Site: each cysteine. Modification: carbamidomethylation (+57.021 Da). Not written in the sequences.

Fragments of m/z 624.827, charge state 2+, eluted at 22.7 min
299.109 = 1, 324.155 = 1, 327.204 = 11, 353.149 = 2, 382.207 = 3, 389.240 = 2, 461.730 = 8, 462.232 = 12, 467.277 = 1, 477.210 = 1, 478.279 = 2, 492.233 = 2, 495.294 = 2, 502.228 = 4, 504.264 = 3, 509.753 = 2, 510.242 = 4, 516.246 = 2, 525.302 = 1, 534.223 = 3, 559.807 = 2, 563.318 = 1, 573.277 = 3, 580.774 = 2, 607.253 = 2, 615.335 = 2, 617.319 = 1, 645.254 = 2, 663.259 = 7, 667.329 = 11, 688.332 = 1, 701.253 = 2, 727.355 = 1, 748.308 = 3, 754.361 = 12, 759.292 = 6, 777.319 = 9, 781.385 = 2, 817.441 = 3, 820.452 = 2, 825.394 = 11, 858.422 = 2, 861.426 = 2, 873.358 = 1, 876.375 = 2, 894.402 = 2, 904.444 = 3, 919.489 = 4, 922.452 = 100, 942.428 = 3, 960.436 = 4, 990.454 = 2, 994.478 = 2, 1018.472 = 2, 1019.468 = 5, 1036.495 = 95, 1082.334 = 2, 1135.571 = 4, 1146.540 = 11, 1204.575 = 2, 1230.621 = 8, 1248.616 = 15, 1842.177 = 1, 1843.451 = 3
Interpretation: LVNPASYDEIK
Posterior probability: 99%
Modified residues: none | Chemical formula: C56H89N13O19 | Calculated mass: 1247.6398 Da | Matched intensity: 67% | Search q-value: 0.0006 | Precursor neutral mass: 1247.639 Da
Fragment matches: b3 327.204, internal VNPA 382.207, y3 389.240, y8^2+ 461.730, b5 495.294, y4 504.264, y9-17^2+ 510.242, internal PASYD 534.223, internal PASYDE 663.259, y5 667.329, y6 754.361, y7 825.394, y8-18 904.444, y8 922.452, y9-17 1019.468, y9 1036.495, y10 1135.571

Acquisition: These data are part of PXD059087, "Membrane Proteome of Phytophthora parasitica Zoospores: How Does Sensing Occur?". Sample: Phytophthora nicotianae. The sample: material: zoospore cell body membrane fraction; time: zoospore stage; medium: V8 liquid medium, then 2% water agar for 7 days, zoospores released in water; extract: membrane-enriched (Mem-PER), SDS-PAGE gel band in-gel tryptic digest. Cleaved with trypsin. Acquisition instrument: timsTOF Pro.